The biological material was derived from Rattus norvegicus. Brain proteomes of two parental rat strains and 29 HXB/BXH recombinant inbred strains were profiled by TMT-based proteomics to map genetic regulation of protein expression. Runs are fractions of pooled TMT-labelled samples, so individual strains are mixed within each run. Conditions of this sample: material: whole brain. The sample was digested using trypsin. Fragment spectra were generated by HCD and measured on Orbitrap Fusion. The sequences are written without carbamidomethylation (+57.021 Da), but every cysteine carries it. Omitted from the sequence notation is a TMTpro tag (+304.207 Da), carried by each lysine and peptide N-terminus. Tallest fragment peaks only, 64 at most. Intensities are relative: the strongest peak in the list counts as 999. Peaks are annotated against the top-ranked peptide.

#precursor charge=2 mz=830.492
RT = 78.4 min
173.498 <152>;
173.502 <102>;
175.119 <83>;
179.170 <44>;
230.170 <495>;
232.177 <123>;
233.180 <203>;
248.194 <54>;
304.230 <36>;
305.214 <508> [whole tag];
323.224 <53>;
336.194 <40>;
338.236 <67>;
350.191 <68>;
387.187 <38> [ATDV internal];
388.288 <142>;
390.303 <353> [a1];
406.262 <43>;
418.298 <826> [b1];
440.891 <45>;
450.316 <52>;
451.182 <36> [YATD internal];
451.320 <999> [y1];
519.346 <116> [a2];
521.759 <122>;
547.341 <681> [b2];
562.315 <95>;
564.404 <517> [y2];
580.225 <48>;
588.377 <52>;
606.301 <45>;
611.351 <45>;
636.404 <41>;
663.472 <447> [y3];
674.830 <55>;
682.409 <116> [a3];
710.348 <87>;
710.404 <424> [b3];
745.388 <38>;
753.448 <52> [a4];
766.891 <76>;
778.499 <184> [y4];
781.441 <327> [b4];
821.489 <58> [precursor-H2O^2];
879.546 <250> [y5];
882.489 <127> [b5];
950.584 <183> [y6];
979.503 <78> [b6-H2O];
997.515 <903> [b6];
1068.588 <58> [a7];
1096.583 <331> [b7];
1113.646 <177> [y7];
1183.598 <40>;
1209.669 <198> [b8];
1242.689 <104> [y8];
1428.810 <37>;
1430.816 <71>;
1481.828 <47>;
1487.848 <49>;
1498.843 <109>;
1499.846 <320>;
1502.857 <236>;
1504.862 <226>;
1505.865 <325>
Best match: LEYATDVLK (very high, 99%)
PTMs: only the fixed ones | Elemental formula: C64[13C]14H128N12[15N]4O22 | Explained intensity: 67% | Backbone bonds with an ion: 8 of 8 | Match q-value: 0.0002 | Observed mass: 1658.969 Da | Residues the ladder does not order: none